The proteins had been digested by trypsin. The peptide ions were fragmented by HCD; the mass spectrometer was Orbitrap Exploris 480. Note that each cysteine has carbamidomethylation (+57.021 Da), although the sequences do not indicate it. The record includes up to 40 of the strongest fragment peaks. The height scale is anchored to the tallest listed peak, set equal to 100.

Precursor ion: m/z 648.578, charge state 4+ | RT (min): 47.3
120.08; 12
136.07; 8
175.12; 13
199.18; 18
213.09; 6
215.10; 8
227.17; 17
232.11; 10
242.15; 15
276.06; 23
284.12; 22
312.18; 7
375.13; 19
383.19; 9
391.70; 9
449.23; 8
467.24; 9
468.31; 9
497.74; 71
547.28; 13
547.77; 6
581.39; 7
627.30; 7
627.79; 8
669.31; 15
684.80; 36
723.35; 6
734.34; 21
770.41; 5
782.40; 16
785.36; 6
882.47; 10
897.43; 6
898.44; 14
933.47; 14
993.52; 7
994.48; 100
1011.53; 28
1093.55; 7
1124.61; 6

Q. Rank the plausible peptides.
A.
1. IILQLDGEEIVDCVPDIGYHHR, probability 0.99

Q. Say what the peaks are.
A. y1 at 175.12, y2 at 312.18, y3 at 449.23, y6 at 782.40, y6(2+) at 391.70, y7 at 897.43, y8 at 994.48, y8(2+) at 497.74, y9 at 1093.55, y9(2+) at 547.28, y10(2+) at 627.30, y11(2+) at 684.80, y12(2+) at 734.34, b2 at 227.17, b4 at 468.31, b5 at 581.39, b9 at 1011.53, b10 at 1124.61, y6-17(2+) at 383.19, b9-18 at 993.52, a2 at 199.18, int(PD) at 213.09, int(VD) at 215.10, int(LQ) at 242.15, int(DC) at 276.06, int(VDC) at 375.13, immonium Y at 136.07

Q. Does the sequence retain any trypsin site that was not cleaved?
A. Missed sites: 0.